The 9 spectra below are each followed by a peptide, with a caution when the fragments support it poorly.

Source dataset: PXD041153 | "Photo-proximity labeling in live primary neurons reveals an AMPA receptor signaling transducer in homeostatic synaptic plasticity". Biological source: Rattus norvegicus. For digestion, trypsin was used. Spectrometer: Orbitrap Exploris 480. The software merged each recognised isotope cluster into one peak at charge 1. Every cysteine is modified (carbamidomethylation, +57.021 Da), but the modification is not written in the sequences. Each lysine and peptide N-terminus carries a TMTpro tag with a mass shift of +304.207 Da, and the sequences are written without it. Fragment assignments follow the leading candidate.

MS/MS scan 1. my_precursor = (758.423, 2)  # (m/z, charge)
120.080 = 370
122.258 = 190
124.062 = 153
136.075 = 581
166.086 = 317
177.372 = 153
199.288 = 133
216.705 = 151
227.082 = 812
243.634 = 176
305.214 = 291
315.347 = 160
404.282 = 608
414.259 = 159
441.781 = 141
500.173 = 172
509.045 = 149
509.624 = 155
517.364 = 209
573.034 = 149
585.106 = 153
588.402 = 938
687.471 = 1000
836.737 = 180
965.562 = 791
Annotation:
- 166.086: y1
- 404.282: b1
- 517.364: b2
- 588.402: b3
- 687.471: b4
- 965.562: b6
- 120.080: Imm-F
- 136.075: Imm-Y
- 305.214: whole tag
Peptide call: VIAVYDLGGGTF
Posterior probability: 99%
Theoretical neutral mass: 1514.8305 Da
Source protein: Stress-70 protein, mitochondrial (Hspa9, P48721)
Residues: 239-250

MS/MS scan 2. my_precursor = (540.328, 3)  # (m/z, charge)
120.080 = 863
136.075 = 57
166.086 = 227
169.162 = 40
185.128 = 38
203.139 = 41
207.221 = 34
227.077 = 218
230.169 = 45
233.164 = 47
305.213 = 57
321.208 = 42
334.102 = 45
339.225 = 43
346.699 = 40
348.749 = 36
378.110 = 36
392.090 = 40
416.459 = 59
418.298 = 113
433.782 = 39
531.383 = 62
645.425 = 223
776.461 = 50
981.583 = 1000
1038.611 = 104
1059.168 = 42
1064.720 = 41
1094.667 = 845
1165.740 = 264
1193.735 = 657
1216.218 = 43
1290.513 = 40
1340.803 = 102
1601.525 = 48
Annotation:
- 166.086: y1
- 433.782: b2^2
- 981.583: b3
- 1094.667: b4
- 1193.735: b5
- 1340.803: b6
- 1165.740: a5
- 120.080: Imm-F
- 305.213: whole tag
Peptide call: KEDLVFIF
Posterior probability: 99%
Theoretical neutral mass: 1617.9627 Da

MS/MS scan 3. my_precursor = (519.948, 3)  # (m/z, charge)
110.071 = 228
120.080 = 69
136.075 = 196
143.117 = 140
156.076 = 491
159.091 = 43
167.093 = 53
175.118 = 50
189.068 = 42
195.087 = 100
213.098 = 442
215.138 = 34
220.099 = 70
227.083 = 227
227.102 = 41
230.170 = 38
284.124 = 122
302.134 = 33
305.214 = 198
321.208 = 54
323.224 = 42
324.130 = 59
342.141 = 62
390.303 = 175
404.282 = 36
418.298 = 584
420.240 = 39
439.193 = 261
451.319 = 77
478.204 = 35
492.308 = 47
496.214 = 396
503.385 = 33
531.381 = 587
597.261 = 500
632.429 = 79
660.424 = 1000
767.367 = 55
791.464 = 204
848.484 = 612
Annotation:
- 156.076: y1
- 213.098: y2
- 342.141: y3
- 439.193: y4
- 220.099: y4^2
- 496.214: y5
- 597.261: y6
- 767.367: y8
- 418.298: b1
- 531.381: b2
- 660.424: b3
- 791.464: b4
- 848.484: b5
- 195.087: y2-H2O
- 324.130: y3-H2O
- 478.204: y5-H2O
- 390.303: a1
- 503.385: a2
- 632.429: a3
- 189.068: internal MG
- 215.138: internal IT
- 227.102: internal PE
- 284.124: internal GPE
- 110.071: Imm-H
- 305.214: whole tag
Peptide call: ILEMGITGPEGH
Posterior probability: 99%
Theoretical neutral mass: 1556.8193 Da
Source protein: Dihydropyrimidinase-related protein 1 (Crmp1, Q62950)
Residues: 212-223

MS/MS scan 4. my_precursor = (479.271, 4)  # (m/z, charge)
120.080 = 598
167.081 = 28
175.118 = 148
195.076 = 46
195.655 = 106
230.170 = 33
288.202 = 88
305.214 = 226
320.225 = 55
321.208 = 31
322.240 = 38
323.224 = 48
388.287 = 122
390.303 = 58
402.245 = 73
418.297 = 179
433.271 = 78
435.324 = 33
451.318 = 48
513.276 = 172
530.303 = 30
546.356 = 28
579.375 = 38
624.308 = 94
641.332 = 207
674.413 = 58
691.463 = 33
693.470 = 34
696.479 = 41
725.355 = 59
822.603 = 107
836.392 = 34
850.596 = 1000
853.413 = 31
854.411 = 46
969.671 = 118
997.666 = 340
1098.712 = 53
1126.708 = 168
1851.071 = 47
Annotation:
- 175.118: y1
- 288.202: y2
- 402.245: y3
- 530.303: y4
- 641.332: y5
- 418.297: b1
- 850.596: b2
- 997.666: b3
- 1126.708: b4
- 513.276: y4-NH3
- 624.308: y5-NH3
- 853.413: y7-CH4SO
- 390.303: a1
- 822.603: a2
- 969.671: a3
- 1098.712: a4
- 120.080: Imm-F
- 305.214: whole tag
Peptide call: IKFEM[Oxidation]E[Dehydrated]QNLR
Posterior probability: 90%
Theoretical neutral mass: 1913.0690 Da
Source protein: Keratin, type I cytoskeletal 9 (KRT9, P35527)
Residues: 241-250

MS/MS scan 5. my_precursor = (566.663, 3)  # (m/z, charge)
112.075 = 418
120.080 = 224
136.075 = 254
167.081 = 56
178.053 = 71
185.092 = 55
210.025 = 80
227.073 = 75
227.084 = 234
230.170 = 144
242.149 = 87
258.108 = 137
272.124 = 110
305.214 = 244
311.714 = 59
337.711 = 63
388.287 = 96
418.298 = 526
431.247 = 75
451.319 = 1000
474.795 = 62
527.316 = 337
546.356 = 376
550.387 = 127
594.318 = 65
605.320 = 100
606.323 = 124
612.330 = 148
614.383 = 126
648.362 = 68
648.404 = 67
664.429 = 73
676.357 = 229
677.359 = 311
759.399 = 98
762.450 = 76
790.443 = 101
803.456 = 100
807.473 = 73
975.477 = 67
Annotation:
- 451.319: y1
- 550.387: y2
- 664.429: y3
- 418.298: b1
- 546.356: b2
- 803.456: b4
- 305.214: whole tag
Peptide call: LQQETENVK via the M+1 peak
Posterior probability: 99%
Theoretical neutral mass: 1695.9652 Da

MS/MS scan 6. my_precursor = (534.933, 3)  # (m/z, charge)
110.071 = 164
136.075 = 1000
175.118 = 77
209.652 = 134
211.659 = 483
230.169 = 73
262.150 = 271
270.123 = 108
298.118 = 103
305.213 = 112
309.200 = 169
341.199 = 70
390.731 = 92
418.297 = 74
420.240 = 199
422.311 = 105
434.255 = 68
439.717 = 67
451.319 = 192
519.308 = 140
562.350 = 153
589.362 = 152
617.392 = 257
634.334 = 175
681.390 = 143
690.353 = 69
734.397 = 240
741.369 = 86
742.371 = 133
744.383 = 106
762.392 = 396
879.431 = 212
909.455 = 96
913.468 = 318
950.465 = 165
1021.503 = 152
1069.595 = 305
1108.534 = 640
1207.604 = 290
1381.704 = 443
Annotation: -
Peptide call: none found

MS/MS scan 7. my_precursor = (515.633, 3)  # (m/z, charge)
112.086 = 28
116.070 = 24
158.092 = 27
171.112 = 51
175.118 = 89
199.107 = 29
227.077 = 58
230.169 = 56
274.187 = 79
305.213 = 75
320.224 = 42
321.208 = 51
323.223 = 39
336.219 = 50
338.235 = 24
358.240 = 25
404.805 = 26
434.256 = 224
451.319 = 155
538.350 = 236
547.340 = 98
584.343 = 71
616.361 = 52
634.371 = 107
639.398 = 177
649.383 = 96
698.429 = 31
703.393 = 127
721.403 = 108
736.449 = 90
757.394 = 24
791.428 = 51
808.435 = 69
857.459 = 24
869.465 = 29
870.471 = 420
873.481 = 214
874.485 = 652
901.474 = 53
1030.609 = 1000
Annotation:
- 451.319: y1
- 538.350: y2
- 639.398: y3
- 736.449: y4
- 434.256: b1
- 547.340: b2
- 634.371: b3
- 721.403: b4
- 808.435: b5
- 616.361: b3-H2O
- 703.393: b4-H2O
- 305.213: whole tag
Peptide call: EISSSPTSK via the M+1 peak
Posterior probability: 99%
Theoretical neutral mass: 1542.8750 Da
Source protein: Serine/arginine repetitive matrix 2 (Srrm2, A0A8I6A2Y2)
Residues: 449-457

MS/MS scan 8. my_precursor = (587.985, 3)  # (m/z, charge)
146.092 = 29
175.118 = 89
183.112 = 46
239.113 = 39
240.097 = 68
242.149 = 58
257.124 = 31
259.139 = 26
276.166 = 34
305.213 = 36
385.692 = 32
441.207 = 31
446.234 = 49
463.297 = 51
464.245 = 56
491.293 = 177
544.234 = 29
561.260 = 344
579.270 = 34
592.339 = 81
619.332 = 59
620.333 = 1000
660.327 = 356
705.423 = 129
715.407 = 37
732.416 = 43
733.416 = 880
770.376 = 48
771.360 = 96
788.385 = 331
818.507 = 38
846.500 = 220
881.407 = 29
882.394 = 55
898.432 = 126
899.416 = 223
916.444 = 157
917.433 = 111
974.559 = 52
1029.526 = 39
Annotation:
- 175.118: y1
- 276.166: y2
- 464.245: y4
- 561.260: y5
- 660.327: y6
- 788.385: y7
- 916.444: y8
- 1029.526: y9
- 491.293: b1
- 620.333: b2
- 733.416: b3
- 846.500: b4
- 974.559: b5
- 259.139: y2-NH3
- 446.234: y4-H2O
- 544.234: y5-NH3
- 770.376: y7-H2O
- 771.360: y7-NH3
- 385.692: y7-H2O^2
- 898.432: y8-H2O
- 899.416: y8-NH3
- 715.407: b3-H2O
- 463.297: a1
- 592.339: a2
- 705.423: a3
- 818.507: a4
- 242.149: internal LQ
- 257.124: internal QQ
- 305.213: whole tag
Peptide call: WELLQQVD[Dehydrated]TSTR
Posterior probability: 45%
Next best: WELLQQVDT[Dehydrated]STR (confidence 30%); WELLQQVDTS[Dehydrated]TR (confidence 15%)
Localization is not certain.

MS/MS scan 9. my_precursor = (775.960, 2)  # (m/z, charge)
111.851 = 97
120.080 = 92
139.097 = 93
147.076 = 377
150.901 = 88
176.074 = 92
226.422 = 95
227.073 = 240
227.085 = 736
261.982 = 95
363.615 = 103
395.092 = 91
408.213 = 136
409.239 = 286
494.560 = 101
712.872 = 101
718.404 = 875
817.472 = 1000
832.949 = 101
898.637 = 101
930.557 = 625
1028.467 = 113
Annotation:
- 147.076: y1
- 718.404: b4
- 817.472: b5
- 930.557: b6
- 120.080: Imm-F
Peptide call: GNLEVLLFTIQ
Posterior probability: 80%